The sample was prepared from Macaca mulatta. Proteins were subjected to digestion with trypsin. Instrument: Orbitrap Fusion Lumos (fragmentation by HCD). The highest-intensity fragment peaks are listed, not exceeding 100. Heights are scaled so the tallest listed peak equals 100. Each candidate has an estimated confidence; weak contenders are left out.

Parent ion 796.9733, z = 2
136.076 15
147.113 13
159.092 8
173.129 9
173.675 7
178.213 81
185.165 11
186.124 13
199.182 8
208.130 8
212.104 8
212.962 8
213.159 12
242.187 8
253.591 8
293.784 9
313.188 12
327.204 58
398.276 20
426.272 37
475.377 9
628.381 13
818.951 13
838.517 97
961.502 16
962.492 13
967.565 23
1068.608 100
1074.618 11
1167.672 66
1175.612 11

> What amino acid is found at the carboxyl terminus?
Arginine, R.

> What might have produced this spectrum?
VINVVTEPIPVSGLR [99%]

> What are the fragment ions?
185.165 a2, 213.159 b2, 313.188 internal NVV, 327.204 b3, 398.276 a4, 426.272 b4, 628.381 y6, 838.517 y8, 967.565 y9, 1068.608 y10, 1167.672 y11

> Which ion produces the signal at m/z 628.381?
m/z 628.381 is due to y6, that is, the last 6 residues (PVSGLR), charge 1+.

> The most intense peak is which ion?
For m/z 1068.608, the assignment is y10: the last 10 residues (TEPIPVSGLR), charge 1+.

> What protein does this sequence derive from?
Receptor-type tyrosine-protein phosphatase eta (PTPRJ, F6TSU2), residues 200 to 214.

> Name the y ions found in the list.
y6, y8, y9, y10 and y11.